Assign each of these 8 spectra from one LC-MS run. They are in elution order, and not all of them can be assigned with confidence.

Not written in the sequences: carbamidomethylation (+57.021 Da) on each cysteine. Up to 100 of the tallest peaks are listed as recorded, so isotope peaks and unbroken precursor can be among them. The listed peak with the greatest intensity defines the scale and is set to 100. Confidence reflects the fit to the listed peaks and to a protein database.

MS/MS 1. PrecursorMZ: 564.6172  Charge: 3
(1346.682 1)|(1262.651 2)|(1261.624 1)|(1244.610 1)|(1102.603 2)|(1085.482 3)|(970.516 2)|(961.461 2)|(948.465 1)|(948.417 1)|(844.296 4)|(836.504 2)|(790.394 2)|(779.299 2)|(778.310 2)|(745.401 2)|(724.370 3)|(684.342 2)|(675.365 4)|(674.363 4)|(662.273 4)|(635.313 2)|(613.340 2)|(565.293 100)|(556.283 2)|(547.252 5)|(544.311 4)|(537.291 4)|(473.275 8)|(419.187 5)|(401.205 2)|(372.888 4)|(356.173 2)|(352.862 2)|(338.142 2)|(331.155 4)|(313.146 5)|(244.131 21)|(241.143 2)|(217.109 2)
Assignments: no ion series assigned
Possible sequences: not identified

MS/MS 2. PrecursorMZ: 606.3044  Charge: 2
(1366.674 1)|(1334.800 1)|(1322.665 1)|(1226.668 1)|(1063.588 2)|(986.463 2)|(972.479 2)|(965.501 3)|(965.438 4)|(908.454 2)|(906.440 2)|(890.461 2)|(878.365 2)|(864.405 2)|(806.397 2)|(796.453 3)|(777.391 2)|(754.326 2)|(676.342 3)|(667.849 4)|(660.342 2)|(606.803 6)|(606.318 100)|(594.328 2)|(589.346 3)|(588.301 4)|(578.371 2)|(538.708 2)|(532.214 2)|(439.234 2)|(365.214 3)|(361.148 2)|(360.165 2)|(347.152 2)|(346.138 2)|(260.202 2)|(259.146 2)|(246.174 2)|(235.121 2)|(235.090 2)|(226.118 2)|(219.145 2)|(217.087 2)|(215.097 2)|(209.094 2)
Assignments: no ion series assigned
Possible sequences: not identified

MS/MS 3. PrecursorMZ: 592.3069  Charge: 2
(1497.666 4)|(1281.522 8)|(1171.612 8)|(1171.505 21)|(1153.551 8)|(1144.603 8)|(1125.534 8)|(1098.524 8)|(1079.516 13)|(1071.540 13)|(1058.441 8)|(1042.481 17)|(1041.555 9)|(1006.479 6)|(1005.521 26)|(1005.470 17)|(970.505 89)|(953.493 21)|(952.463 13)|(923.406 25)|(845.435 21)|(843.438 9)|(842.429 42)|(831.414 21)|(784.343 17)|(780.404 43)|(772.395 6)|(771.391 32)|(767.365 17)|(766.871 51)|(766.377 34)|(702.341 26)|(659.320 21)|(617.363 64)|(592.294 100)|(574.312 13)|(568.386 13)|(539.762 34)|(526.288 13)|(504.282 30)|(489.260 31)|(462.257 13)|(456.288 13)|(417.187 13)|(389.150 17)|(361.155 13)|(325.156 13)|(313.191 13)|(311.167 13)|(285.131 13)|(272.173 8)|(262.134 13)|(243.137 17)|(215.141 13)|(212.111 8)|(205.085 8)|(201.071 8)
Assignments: no ion series assigned
Possible sequences: unknown

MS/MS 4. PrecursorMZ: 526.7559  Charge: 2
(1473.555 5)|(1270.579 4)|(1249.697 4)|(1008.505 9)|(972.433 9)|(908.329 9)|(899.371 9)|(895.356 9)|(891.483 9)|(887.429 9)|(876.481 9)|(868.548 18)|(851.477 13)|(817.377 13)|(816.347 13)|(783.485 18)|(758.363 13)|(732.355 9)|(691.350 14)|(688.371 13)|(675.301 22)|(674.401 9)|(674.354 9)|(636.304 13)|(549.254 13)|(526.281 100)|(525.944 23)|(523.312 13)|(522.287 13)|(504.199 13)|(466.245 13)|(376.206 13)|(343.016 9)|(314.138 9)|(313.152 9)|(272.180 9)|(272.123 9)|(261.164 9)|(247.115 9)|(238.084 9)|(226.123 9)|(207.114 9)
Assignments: no ion series assigned
Possible sequences: unassigned

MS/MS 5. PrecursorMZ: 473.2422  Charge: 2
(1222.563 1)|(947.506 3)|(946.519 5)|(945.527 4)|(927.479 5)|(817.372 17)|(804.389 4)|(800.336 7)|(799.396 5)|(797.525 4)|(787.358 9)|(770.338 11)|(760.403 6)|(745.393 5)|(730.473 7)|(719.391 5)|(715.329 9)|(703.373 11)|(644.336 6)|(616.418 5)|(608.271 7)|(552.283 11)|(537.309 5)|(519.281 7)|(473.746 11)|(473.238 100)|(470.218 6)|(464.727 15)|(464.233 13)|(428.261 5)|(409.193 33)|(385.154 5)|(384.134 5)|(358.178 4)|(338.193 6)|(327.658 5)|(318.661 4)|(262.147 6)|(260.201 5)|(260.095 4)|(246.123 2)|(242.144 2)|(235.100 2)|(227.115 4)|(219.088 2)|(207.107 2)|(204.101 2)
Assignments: no ion series assigned
Possible sequences: no peptide assigned

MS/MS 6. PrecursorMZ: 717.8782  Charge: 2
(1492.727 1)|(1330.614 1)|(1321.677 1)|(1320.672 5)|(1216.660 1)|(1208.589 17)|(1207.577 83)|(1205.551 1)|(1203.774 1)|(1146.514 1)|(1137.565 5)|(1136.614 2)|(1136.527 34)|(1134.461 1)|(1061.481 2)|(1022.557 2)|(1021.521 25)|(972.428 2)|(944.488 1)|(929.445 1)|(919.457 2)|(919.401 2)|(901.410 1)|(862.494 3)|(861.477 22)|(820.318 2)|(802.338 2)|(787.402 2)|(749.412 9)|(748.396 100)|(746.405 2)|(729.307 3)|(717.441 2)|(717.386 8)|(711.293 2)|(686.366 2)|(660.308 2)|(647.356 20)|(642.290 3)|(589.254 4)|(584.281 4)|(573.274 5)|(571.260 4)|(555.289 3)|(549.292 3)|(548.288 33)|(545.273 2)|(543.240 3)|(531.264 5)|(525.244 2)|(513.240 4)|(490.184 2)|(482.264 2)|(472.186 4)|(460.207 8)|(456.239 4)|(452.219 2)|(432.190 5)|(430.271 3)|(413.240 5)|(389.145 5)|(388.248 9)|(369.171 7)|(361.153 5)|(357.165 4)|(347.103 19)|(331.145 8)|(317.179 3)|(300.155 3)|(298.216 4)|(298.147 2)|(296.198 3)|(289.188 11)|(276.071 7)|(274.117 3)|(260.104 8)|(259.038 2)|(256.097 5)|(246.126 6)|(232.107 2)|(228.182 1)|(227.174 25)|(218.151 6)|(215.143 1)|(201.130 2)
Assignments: no ion series assigned
Possible sequences: no confident match

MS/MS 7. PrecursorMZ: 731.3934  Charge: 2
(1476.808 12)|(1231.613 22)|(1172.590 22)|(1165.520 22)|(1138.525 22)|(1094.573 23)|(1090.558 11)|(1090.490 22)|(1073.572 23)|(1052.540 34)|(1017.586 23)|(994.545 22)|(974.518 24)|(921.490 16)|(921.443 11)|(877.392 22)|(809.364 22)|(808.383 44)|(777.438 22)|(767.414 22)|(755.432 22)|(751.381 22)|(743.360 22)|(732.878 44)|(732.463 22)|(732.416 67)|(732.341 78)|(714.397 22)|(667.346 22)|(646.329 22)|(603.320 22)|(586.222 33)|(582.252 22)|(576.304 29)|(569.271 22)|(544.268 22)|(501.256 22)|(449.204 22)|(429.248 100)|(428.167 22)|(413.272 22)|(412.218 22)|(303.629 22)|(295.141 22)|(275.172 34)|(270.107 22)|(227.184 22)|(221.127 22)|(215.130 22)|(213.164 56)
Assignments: no ion series assigned
Possible sequences: no peptide assigned

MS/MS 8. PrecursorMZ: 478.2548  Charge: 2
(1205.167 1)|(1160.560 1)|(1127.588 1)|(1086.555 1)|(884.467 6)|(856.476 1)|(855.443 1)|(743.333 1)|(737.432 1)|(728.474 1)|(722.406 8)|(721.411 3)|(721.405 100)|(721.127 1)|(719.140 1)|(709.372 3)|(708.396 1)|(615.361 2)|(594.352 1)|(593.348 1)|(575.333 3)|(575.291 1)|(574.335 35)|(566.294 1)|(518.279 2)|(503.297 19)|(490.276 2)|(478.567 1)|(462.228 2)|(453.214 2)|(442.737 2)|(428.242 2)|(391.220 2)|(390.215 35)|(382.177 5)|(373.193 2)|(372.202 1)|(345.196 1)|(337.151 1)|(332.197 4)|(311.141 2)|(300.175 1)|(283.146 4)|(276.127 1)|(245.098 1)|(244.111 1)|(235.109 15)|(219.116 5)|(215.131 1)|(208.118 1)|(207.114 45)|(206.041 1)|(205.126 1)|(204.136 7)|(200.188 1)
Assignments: no ion series assigned
Possible sequences: no confident match

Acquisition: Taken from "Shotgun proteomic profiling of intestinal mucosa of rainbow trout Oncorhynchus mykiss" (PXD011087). Sample from Oncorhynchus mykiss. Recorded for this sample: material: posterior intestinal mucosa; treatment: Yersinia ruckeri biotype 1 (CSF007-82) bath exposure; time: 3 days post exposure; extract: FASP tryptic digest. Peptides were generated by digestion with trypsin. Spectrometer: TripleTOF 5600.